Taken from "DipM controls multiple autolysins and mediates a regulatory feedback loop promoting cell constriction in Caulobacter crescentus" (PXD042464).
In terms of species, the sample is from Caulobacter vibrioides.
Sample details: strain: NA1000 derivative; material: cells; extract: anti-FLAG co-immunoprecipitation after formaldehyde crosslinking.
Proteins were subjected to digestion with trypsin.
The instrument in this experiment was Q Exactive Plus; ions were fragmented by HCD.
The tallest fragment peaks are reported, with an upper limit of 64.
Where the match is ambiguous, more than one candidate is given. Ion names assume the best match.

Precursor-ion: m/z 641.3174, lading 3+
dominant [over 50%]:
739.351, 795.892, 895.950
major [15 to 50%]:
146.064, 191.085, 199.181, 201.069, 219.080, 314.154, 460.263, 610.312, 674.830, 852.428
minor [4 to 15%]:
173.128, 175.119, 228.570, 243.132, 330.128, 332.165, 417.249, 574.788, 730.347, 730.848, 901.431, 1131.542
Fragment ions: y1 +R (175.12); y3 +RE (460.26); y9²⁺ (574.79); y10²⁺ +A (610.31); y11²⁺ +E (674.83); y12²⁺ +E (739.35); y13²⁺ +L (795.89); y14²⁺ +L (852.43); y15²⁺ +S (895.95); b2 +MS (219.08); b3 +L (332.17); y7-NH3 (901.43); y9-NH3 (1131.54); y12-H2O²⁺ (730.35); y12-NH3²⁺ (730.85); b2-H2O (201.07); b3-H2O (314.15); a2 (191.09); internal-LE (243.13); internal-EEA (330.13)
Putative IDs:
1) MSLLEEAMVELTDRER (firm, 99%)
Precursor error: +1.0 ppm; Explained intensity: 90%; Source protein: RNA polymerase sigma factor RpoH (rpoH, B8H3C3); Residues: 224-239; Order taken from the database: M8-D13, R14-E15